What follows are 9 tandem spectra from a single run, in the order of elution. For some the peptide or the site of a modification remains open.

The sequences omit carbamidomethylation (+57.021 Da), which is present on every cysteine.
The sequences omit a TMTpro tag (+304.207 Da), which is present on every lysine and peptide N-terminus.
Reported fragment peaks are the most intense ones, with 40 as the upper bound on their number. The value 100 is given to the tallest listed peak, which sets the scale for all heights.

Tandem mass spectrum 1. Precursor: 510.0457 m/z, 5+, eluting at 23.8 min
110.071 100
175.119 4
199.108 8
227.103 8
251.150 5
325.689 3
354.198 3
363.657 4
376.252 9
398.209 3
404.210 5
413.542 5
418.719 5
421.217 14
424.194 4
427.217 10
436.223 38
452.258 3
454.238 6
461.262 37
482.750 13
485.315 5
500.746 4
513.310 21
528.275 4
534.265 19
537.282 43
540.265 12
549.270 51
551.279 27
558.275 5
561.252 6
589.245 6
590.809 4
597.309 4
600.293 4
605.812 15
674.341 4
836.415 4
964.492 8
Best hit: AHHGEAGHHLPEPS[Phospho]SRETGR
Assignment confidence: 45%
Close rivals: AHHGEAGHHLPEPSS[Phospho]RETGR (confidence 35%); AHHGEAGHHLPEPSSRET[Phospho]GR (confidence 15%)
From protein: Stanniocalcin-2 (STC2, O76061); Protein positions: 237-256; Observed mass: 2545.192 Da
Interpreted peaks (top candidate):
ion	m/z
imm(H)	110.071
y1	175.119
PE-CO internal	199.108
PE internal	227.103
HL internal	251.150
b3 2+	325.689
b4 2+	354.198
b1	376.252
b9 3+	413.542
b5 2+	418.719
y8-H3PO4 2+	436.223
b6 2+	454.238
b7 2+	482.750
a2	485.315
y9-H3PO4 2+	500.746
b2	513.310
y10-H3PO4 2+	549.270
b8 2+	551.279
y11-H3PO4 2+	605.812
y12-H3PO4 2+	674.341
b7	964.492

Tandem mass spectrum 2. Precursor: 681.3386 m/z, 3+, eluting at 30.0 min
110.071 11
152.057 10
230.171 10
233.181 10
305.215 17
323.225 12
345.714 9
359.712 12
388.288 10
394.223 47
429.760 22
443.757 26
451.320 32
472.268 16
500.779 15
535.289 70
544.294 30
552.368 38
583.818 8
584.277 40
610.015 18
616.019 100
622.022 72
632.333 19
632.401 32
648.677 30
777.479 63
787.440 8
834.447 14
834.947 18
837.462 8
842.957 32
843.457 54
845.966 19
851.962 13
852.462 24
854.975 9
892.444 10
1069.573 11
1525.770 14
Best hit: QRES[Phospho]VGGS[Phospho]PQTK
Assignment confidence: 99%
Close rivals: none
Modifications: phosphorylation on S4 and phosphorylation on S8; Error: +2.3 ppm; Cleavages seen: 4 of 11; From protein: Dematin (DMTN, Q08495); Protein positions: 149-160; Observed mass: 2040.994 Da
Interpreted peaks:
ion	m/z
whole tag	305.215
b3 2+	359.712
b4-H3PO4 2+	394.223
b5-H3PO4 2+	443.757
y1	451.320
b6-H3PO4 2+	472.268
b7-H3PO4 2+	500.779
y2	552.368
b8-H3PO4 2+	584.277
prec-H3PO4 3+	648.677
y4	777.479
b4-H3PO4	787.440

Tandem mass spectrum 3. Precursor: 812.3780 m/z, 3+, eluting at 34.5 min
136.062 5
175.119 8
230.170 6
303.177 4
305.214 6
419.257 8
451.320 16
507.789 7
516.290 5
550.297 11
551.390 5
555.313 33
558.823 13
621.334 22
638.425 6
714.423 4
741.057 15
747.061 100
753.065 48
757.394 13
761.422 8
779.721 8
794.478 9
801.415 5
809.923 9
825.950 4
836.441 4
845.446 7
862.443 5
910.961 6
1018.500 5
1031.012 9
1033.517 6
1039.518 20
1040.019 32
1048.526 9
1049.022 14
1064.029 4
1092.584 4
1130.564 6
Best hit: NMAPSQQS[Phospho]PVRTAS[Phospho]VNQR
Assignment confidence: 50%
Close rivals: NMAPS[Phospho]QQSPVRTAS[Phospho]VNQR (confidence 20%); NMAPSQQS[Phospho]PVRT[Phospho]ASVNQR (confidence 15%); NMAPS[Phospho]QQSPVRT[Phospho]ASVNQR (confidence 5%)
From protein: Abl interactor 2 (ABI2, Q9NYB9); Protein positions: 220-237; Observed mass: 2434.112 Da
Interpreted peaks (top candidate):
ion	m/z
y1	175.119
y2	303.177
whole tag	305.214
b1	419.257
y4	516.290
b2	550.297
y10-H3PO4 2+	555.313
b3	621.334
y7-H3PO4	757.394
prec-H3PO4 3+	779.721
b8-H3PO4	1130.564

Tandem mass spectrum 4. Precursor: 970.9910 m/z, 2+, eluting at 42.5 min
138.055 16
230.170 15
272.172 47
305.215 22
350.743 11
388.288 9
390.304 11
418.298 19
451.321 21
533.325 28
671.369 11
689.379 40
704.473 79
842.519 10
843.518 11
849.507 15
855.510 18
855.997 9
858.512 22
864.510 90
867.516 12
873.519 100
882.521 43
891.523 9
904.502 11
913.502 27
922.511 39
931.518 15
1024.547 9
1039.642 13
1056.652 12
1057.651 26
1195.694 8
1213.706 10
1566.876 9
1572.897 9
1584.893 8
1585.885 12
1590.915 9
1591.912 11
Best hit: LDSS[Phospho]PVSS[Phospho]PRK
Assignment confidence: 60%
Close rivals: LDS[Phospho]SPVSS[Phospho]PRK (confidence 30%)
From protein: Zinc finger C3H1 domain-containing protein (ZFC3H1, O60293); Protein positions: 946-956; Observed mass: 1939.967 Da
Interpreted peaks (top candidate):
ion	m/z
whole tag	305.215
a1	390.304
b1	418.298
y1	451.321
b2	533.325
b4-H3PO4	689.379
y3	704.473
y7-H3PO4	1056.652

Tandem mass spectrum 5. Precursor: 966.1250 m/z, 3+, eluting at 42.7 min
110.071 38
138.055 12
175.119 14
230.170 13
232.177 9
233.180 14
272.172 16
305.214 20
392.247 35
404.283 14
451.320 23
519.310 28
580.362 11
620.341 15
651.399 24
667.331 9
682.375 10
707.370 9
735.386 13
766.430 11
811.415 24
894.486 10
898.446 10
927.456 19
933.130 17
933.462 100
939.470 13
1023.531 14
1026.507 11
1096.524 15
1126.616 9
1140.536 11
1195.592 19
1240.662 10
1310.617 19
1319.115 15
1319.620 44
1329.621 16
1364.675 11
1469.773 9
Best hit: VDYESQSTDTQNFSS[Phospho]ESKR
Assignment confidence: 35%
Close rivals: VDYESQSTDTQNFSSES[Phospho]KR (confidence 35%); VDYESQSTDTQNFS[Phospho]SESKR (confidence 30%)
From protein: Insulin-like growth factor-binding protein 3 (IGFBP3, P17936); Protein positions: 188-206; Observed mass: 2895.353 Da
Interpreted peaks (top candidate):
ion	m/z
y1	175.119
whole tag	305.214
b1	404.283
b2	519.310
b3	682.375
y10-H3PO4 2+	735.386
b4	811.415
b5	898.446
prec-H3PO4 3+	933.462
b6	1026.507
y7-H3PO4	1126.616
y17-H3PO4 2+	1140.536
y8-H3PO4	1240.662
b9	1329.621
y10-H3PO4	1469.773

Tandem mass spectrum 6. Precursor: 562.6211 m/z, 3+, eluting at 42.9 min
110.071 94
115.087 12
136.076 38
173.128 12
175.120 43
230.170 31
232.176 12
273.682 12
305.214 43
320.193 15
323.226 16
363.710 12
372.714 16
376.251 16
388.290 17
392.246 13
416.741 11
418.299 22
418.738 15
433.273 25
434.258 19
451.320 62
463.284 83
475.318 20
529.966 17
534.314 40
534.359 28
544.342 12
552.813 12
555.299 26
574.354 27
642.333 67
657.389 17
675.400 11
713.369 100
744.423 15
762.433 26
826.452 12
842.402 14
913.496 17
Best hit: LS[Phospho]STSLASGHSVR
Assignment confidence: 55%
Close rivals: LSS[Phospho]TSLASGHSVR (confidence 35%)
From protein: Serine/threonine-protein kinase D2 (PRKD2, Q9BZL6); Protein positions: 196-208; Observed mass: 1684.841 Da
Interpreted peaks (top candidate):
ion	m/z
imm(H)	110.071
y1	175.120
whole tag	305.214
b1	418.299
prec-H3PO4 3+	529.966
y5	555.299
b3-H3PO4	574.354
y6	642.333
b4-H3PO4	675.400
y7	713.369
b5-H3PO4	762.433
y8	826.452
b5-H2O	842.402

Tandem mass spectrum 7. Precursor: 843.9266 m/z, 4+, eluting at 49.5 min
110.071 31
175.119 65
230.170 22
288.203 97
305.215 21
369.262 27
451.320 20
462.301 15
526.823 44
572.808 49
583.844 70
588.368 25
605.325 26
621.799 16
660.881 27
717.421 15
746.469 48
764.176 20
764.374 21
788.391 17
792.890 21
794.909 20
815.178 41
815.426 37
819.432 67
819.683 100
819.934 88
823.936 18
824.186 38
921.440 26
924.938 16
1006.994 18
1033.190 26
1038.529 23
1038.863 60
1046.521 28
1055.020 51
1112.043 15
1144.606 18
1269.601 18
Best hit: KWENPGLGAESHTDSLRNS[Phospho]STEIR
Assignment confidence: 90%
Close rivals: none
Modifications: phosphorylation on S19; Error: +0.5 ppm; Cleavages seen: 10 of 23; From protein: LIM domain and actin-binding protein 1 (LIMA1, Q9UHB6); Protein positions: 75-98; Observed mass: 3371.677 Da
Interpreted peaks:
ion	m/z
imm(H)	110.071
y1	175.119
y2	288.203
whole tag	305.215
b1 2+	369.262
b2 2+	462.301
b3 2+	526.823
y10-H3PO4 2+	572.808
b4 2+	583.844
y5	605.325
y10 2+	621.799
b6 2+	660.881
b7 2+	717.421
y7-H3PO4	788.391
y14-H3PO4 2+	792.890
prec-H3PO4 4+	819.432
prec-H3PO4 4+ 13C	819.683
prec-H3PO4 4+ 13C2	819.934
y17-H3PO4 2+	921.440
y20-H3PO4 2+	1055.020
y21-H3PO4 2+	1112.043
y10-H3PO4	1144.606
y23-H3PO4 2+	1269.601

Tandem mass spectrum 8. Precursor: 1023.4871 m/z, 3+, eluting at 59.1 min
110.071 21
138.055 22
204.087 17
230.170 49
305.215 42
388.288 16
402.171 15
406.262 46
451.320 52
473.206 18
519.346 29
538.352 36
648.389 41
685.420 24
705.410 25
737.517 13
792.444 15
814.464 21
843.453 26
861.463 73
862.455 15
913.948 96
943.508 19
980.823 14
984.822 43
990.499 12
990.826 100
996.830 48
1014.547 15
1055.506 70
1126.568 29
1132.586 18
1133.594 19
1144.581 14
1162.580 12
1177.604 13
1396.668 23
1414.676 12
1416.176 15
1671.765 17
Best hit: TIEGSS[Phospho]PADNRYSEYAEEFSK
Assignment confidence: 98%
Close rivals: none
Modifications: phosphorylation on S6; Error: +2.8 ppm; Cleavages seen: 14 of 20; From protein: Phosphatidylinositol-3,5-bisphosphate 3-phosphatase MTMR6 (MTMR6, Q9Y217); Protein positions: 584-604; Observed mass: 3067.439 Da
Interpreted peaks:
ion	m/z
whole tag	305.215
b1	406.262
y1	451.320
b2	519.346
y2	538.352
b3	648.389
y3	685.420
b4	705.410
b5	792.444
y4	814.464
b6-H3PO4	861.463
y12 2+	913.948
y5	943.508
prec-H3PO4 3+	990.826
y6	1014.547
y15 2+	1055.506
b9-H3PO4	1144.581
y7	1177.604

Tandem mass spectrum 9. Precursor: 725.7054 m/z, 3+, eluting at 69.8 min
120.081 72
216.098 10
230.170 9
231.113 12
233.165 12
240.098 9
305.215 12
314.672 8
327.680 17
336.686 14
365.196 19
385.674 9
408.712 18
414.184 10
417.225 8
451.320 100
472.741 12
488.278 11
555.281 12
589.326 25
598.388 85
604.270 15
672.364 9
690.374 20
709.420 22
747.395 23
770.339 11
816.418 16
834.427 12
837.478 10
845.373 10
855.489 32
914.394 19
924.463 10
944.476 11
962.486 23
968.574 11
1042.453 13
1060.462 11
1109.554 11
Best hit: GGS[Phospho]TTGSQFLEQFK
Assignment confidence: 90%
Close rivals: GGST[Phospho]TGSQFLEQFK (confidence 5%)
Modifications: phosphorylation on S3; Error: +1.7 ppm; Cleavages seen: 6 of 13; From protein: Ubiquitin-associated protein 2-like (UBAP2L, Q14157); Protein positions: 354-367; Observed mass: 2174.094 Da
Interpreted peaks (top candidate):
ion	m/z
imm(F)	120.081
SQ internal	216.098
whole tag	305.215
y1	451.320
b3-H3PO4	488.278
b4-H3PO4	589.326
y2	598.388
b5-H3PO4	690.374
y3-NH3	709.420
b6-H3PO4	747.395
b5-H2O	770.339
b7-H3PO4	834.427
y4-H2O	837.478
b6	845.373
y4	855.489
b7-H2O	914.394
b8-H3PO4	962.486
y5	968.574
b8-H2O	1042.453
b8	1060.462
b9-H3PO4	1109.554

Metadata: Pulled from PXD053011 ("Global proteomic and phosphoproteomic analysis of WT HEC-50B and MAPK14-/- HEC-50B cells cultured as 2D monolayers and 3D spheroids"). The sample was sourced from Homo sapiens. Experimental condition: strain: HEC-50B; material: cells; time: 12 days culture; extract: phosphopeptides (Fe-NTA enrichment); mixed conditions: wild type and MAPK14 knockout, 2D monolayer and 3D spheroid; fraction: 2. Digest: trypsin. MS/MS on Orbitrap Exploris 480, fragmentation by HCD.